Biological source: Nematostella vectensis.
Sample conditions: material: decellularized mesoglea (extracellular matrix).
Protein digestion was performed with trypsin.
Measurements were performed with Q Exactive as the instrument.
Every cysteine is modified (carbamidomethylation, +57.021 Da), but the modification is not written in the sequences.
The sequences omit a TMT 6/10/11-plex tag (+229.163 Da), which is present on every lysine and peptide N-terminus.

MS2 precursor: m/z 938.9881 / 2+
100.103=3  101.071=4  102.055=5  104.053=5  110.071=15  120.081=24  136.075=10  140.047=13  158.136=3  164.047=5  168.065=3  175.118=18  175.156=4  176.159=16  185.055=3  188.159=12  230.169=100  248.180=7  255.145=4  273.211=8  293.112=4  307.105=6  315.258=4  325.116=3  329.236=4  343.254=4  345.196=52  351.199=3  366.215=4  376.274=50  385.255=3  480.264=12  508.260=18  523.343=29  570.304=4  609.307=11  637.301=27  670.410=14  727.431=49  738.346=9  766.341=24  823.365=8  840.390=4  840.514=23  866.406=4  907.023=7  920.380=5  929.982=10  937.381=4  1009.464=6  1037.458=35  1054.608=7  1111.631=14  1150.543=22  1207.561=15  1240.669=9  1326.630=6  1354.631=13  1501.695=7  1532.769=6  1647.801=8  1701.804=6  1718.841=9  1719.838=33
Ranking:
  DYEEGDVIGFFK 99%
Modifications: only the fixed ones
Chemical formula: C82[13C]8H131N15[15N]2O26
Calculated monoisotopic mass: 1875.9660 Da
Precursor error: -2.3 ppm
Share of listed intensity explained: 73%
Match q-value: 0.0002
Protein: Uncharacterized protein (NEMVEDRAFT_v1g245085, A7SGB2)
Observed mass: 1875.962 Da
Fragment assignments: 102.055 imm(E) | 120.081 imm(F) | 136.075 imm(Y) | 230.169 whole tag | 293.112 int(YE) | 345.196 b(1) | 376.274 y(1) | 480.264 a(2) | 508.260 b(2) | 523.343 y(2) | 609.307 a(3) | 637.301 b(3) | 670.410 y(3) | 727.431 y(4) | 738.346 a(4) | 766.341 b(4) | 823.365 b(5) | 840.514 y(5) | 920.380 b(6)-H2O | 929.982 precursor-H2O^2 | 1009.464 a(7) | 1037.458 b(7) | 1054.608 y(7) | 1111.631 y(8) | 1150.543 b(8) | 1207.561 b(9) | 1240.669 y(9) | 1326.630 a(10) | 1354.631 b(10) | 1501.695 b(11) | 1532.769 y(11)